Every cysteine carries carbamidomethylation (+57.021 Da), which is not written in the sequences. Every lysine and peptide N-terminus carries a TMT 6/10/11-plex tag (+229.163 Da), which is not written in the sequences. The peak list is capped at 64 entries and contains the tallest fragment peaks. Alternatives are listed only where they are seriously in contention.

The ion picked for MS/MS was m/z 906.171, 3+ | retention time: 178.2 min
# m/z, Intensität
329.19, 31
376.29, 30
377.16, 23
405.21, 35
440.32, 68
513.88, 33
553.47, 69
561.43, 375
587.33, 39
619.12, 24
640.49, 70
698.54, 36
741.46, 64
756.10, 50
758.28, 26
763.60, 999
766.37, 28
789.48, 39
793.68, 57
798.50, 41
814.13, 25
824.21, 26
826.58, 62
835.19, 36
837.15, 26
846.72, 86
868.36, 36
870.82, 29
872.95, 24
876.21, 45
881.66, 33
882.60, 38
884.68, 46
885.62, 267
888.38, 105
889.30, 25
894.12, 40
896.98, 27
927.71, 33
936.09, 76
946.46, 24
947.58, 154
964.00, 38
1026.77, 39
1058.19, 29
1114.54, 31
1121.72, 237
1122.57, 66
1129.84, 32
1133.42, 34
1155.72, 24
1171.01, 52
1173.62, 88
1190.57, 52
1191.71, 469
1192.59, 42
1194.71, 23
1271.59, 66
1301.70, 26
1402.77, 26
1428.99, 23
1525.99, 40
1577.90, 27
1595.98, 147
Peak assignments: 826.58 = y7, 1121.72 = y10 +PPT, 561.43 = y10^2, 1428.99 = y13 +PPL, 1525.99 = y14 +P, 763.60 = y14^2, 837.15 = y15^2 +M[+15.9949], 885.62 = y16^2 +P, 936.09 = y17^2 +T, 1194.71 = y22^2, 846.72 = b6, 947.58 = b7 +T, 1191.71 = b9 +PM[+15.9949], 1595.98 = b13, 798.50 = b13^2, 1173.62 = b9-18, 1577.90 = b13-18, 789.48 = b13-18^2, 1122.57 = y10 iso1, 1192.59 = b9 iso1
Sequence: VPPPPETPM[+15.9949]PPPLPPTPDQVIVR [0.90]
Modified residues: oxidation on M9 | Elemental formula: C123[13C]4H203N28[15N]O34S | Matched intensity: 66% | From protein: Splicing factor 3A subunit 1 (SF3A1, Q15459) | Order not fixed by the main ion series: P2-E6, P11-L13, P14-T16, P17-R23

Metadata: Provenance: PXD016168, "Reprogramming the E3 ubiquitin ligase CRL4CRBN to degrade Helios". The specimen is from Homo sapiens. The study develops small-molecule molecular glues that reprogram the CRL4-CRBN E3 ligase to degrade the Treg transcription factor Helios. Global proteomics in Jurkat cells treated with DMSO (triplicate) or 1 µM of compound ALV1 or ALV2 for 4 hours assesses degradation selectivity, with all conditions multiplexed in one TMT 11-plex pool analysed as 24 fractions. The sample: run type: fraction series; strain: Jurkat; material: cells; health: T-cell acute lymphoblastic leukemia cell line; time: 4 hours; tmt channels: vehicle (DMSO) x3, ALV1 1 µM, ALV2 1 µM; fraction: 13. Protein digestion was performed with trypsin. Which instrument and fragmentation? Orbitrap Fusion Lumos and CID. The fragment scans are low resolution (about ±0.5 m/z).